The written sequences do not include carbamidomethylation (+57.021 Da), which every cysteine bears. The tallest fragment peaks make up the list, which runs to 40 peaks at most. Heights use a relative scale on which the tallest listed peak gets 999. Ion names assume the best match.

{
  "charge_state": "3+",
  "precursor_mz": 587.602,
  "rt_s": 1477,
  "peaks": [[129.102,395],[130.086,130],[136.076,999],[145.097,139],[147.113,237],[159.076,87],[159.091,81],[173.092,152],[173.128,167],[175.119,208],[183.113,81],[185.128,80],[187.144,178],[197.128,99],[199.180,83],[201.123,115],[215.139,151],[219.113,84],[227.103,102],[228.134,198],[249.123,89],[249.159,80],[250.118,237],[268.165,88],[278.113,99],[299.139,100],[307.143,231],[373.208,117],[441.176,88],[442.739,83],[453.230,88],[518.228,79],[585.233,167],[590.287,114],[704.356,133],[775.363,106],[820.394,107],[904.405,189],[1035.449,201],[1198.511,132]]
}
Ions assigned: 136.08 Y immonium; 145.10 a2+; 173.09 b2+; 175.12 y1+; 268.17 b3-H2O+; 441.18 internal-NYY; 453.23 y3+; 518.23 y8++; 590.29 y4+; 775.36 y6+; 904.41 y7+; 1035.45 y8+; 1198.51 y9+
Candidates, best first:
1) ATINYYMENAHFMR | 99%
Calculated monoisotopic mass: 1759.7810 Da | Bond coverage: 8 of 13 | Stretches of unproven order: A1-T2, I3-Y5, N9-A10, F12-M13

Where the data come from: The sample was digested using trypsin. Instrument: Q Exactive; fragmentation: HCD.